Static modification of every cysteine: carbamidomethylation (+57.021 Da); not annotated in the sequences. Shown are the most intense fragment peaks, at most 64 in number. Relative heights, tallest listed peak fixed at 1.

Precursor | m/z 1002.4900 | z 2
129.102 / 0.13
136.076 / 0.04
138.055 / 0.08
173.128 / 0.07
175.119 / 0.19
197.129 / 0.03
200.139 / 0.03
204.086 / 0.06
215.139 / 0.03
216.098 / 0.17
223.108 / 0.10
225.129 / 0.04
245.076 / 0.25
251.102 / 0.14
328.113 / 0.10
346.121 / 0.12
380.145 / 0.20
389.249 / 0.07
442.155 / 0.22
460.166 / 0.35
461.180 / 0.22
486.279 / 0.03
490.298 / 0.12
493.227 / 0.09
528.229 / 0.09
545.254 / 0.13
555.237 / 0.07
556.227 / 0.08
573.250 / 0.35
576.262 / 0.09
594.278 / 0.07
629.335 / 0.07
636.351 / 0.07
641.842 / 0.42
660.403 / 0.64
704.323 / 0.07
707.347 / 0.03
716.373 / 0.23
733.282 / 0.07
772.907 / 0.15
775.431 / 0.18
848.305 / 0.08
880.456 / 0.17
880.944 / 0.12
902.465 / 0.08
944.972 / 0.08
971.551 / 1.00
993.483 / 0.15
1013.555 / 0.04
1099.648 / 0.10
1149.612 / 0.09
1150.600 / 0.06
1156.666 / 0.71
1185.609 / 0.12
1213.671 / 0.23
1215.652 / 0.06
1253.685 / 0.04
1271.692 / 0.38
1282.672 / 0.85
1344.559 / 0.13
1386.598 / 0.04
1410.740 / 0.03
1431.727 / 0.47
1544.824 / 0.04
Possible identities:
#1 DETNICN[Deamidated]GKPVDGLTTLR 0.99
Modified residues: deamidation on N7
Monoisotopic mass: 2002.9630 Da
Bonds covered: 14 of 17
Protein's organism: Homo sapiens
Observed mass: 2002.965 Da
Peak assignments:
  175.119 y1
  197.129 internal PV
  215.139 internal LT
  216.098 internal TN
  245.076 b2
  328.113 b3-H2O
  346.121 b3
  389.249 y3
  442.155 b4-H2O
  460.166 b4
  461.180 internal CN[Deamidated]GK
  486.279 y9++
  490.298 y4
  545.254 a5
  555.237 b5-H2O
  556.227 b5-NH3
  573.250 b5
  636.351 y12++
  660.403 y6
  716.373 y13++
  733.282 b6
  772.907 y14++
  775.431 y7
  848.305 b7
  880.456 y16++
  944.972 y17++
  971.551 y9
  993.483 prec-H2O++
  1099.648 y10
  1156.666 y11
  1253.685 y12-H2O
  1271.692 y12
  1344.559 b12
  1431.727 y13

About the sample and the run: In terms of species, the sample is from Homo sapiens. Conditions of this sample: material: urine; clinical group: healthy; extract: protein fraction (ultrafiltration retentate, digested); fraction: fraction 3-5; method: LC-MS/MS, Q Exactive. Fragmentation: HCD.